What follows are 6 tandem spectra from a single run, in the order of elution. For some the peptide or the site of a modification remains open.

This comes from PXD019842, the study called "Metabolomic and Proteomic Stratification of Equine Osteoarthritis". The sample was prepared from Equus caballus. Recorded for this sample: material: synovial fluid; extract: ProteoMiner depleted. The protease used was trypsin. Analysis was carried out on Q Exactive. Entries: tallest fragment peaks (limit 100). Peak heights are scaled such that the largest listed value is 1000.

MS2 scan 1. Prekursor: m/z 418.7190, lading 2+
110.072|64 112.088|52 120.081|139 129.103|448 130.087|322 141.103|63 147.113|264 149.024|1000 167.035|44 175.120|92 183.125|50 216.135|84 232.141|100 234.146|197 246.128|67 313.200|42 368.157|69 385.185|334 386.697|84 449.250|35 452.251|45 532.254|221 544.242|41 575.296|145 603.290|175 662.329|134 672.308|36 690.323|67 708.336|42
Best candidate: (+26.02)-RSDFASK [fairly high, 85%] / something unlisted [very low, 15%]
Matched intensity: 62%
Cleavages seen: 5 of 6
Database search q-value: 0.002
Order not fixed by the main ion series: S2-D3
Peak identities: 129.103 y1-H2O; 385.185 b3; 130.087 y1-NH3; 147.113 y1; 532.254 b4; 234.146 y2; 603.290 b5; 575.296 a5; 120.081 imm. F; 662.329 a6; 216.135 y2-H2O; 368.157 b3-NH3; 690.323 b6; 112.088 imm. R-NH3; 183.125 b1; 452.251 y4; 672.308 b6-H2O

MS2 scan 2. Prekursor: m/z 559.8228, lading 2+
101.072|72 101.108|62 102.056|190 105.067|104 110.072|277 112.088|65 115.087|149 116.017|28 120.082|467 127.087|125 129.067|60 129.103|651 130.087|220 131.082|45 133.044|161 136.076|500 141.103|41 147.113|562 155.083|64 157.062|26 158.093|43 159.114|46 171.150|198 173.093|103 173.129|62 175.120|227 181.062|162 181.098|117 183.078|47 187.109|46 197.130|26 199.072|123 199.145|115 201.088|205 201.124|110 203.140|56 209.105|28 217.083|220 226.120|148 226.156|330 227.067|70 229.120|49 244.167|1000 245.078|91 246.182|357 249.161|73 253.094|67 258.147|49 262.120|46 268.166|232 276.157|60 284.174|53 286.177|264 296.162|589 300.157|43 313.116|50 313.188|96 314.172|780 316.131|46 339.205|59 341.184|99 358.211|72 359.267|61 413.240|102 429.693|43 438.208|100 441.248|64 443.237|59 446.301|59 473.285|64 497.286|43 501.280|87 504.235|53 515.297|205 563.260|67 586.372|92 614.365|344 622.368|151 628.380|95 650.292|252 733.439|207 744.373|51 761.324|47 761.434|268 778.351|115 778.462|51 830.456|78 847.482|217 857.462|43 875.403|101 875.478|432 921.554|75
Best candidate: (+57.02)-RSSLLFNPK [very low, 25%] / something unlisted [medium, 75%]
Peak identities: 244.167 y2; 129.103 y1-H2O; 147.113 y1; 120.082 imm. F; 875.478 b7; 614.365 b5; 226.156 y2-H2O; 761.434 b6; 130.087 y1-NH3; 847.482 a7; 733.439 a6; 341.184 y3-NH3; 586.372 a5; 501.280 b4; 358.211 y3; 112.088 imm. R-NH3; 473.285 a4; 101.108 imm. K; 857.462 b7-H2O

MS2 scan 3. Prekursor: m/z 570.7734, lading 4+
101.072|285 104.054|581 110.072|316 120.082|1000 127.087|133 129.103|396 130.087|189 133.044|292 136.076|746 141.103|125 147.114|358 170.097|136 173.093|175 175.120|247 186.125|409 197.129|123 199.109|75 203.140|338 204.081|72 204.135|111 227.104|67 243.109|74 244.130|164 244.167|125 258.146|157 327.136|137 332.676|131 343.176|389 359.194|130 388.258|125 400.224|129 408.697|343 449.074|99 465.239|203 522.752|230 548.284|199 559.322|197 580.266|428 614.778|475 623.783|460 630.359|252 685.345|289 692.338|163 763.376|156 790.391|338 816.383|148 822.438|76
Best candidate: RLYDHMIDDSMIC(+57.02)AGNLQK [high, 99%]
Matched intensity: 64%
Cleavages seen: 12 of 18
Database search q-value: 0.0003
Order not fixed by the main ion series: R1-D4, M11-I12, G15-N16, L17-Q18
Peak identities: 136.076 imm. Y; 104.054 imm. M; 614.778 b10-H2O²⁺; 623.783 b10²⁺; 580.266 b9²⁺; 129.103 y1-H2O; 343.176 b5²⁺; 147.114 y1; 408.697 b6²⁺; 790.391 y7; 110.072 imm. H; 133.044 imm. C(cam); 685.345 b5; 101.072 imm. Q; 630.359 y6; 522.752 b8²⁺; 465.239 b7²⁺; 548.284 b4; 559.322 y5; 130.087 y1-NH3; 258.146 y2-NH3; 816.383 b6; 127.087 b2-NH3²⁺; 388.258 y3; 243.109 internal-AGN

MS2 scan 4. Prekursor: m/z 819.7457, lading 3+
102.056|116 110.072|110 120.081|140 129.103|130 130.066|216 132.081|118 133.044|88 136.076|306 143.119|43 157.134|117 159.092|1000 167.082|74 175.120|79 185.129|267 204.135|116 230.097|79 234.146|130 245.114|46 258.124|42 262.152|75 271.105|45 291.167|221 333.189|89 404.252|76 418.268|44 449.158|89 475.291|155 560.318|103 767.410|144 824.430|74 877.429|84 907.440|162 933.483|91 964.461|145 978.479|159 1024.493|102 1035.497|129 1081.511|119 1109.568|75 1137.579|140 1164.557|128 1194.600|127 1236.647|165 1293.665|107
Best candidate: unidentified

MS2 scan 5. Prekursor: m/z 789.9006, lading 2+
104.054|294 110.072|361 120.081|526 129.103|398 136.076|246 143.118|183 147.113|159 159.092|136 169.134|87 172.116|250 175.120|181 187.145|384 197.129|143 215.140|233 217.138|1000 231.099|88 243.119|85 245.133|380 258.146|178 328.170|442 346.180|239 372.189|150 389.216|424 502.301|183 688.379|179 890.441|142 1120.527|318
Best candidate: MLTITESDWLNQK [high, 99%]
Matched intensity: 74%
Cleavages seen: 8 of 12
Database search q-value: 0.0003
Order not fixed by the main ion series: M1-L2, T5-E6, S7-D8, N11-Q12
Peak identities: 217.138 a2; 328.170 b3-H2O; 389.216 y3; 129.103 y1-H2O; 187.145 internal-LT-CO; 245.133 b2; 1120.527 y9; 104.054 imm. M; 346.180 b3; 215.140 internal-LT; 502.301 y4; 688.379 y5; 258.146 y2-NH3; 147.113 y1; 372.189 y3-NH3; 197.129 internal-LT-H2O; 890.441 y7; 159.092 imm. W; 231.099 internal-TE

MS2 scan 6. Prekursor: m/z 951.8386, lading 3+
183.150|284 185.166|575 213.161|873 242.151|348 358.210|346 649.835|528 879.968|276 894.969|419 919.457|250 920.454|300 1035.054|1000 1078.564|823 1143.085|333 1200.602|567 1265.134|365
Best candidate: VLIQDESPNVTVFIPPRDAFTGPGQR [fairly high, 90%]
Matched intensity: 78%
Cleavages seen: 7 of 25
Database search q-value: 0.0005
Order not fixed by the main ion series: V1-L2, I3-Q4, P8-V10, T11-I14, P15-R26
Peak identities: 1035.054 y19²⁺; 213.161 b2; 1078.564 y20²⁺; 185.166 a2; 1200.602 y22²⁺; 649.835 y12²⁺; 242.151 internal-IQ; 358.210 internal-FIP; 1143.085 y21²⁺; 879.968 y16²⁺